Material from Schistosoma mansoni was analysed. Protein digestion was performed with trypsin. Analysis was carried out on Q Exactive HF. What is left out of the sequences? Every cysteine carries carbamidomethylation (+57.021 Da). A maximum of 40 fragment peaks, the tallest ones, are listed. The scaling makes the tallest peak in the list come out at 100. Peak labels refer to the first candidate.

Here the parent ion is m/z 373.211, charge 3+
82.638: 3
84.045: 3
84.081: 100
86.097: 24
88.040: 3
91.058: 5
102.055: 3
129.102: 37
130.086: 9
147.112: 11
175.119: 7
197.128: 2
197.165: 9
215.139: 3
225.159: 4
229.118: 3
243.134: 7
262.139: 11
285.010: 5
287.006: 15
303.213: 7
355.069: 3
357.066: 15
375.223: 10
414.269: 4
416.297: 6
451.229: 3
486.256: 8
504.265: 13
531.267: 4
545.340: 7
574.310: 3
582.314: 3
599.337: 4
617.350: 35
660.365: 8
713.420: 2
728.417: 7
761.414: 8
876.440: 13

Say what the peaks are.
imm E-H2O 84.045; imm K-NH3 84.081; imm L/I 86.097; imm D 88.040; imm E 102.055; y1+ 175.119; b2-NH3+ 225.159; y2+ 303.213; y3+ 416.297; y8-H2O++ 486.256; y4+ 545.340; y5+ 660.365; y6+ 761.414; y7+ 876.440

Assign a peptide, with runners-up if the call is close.
KIDTDEIKR - 0.99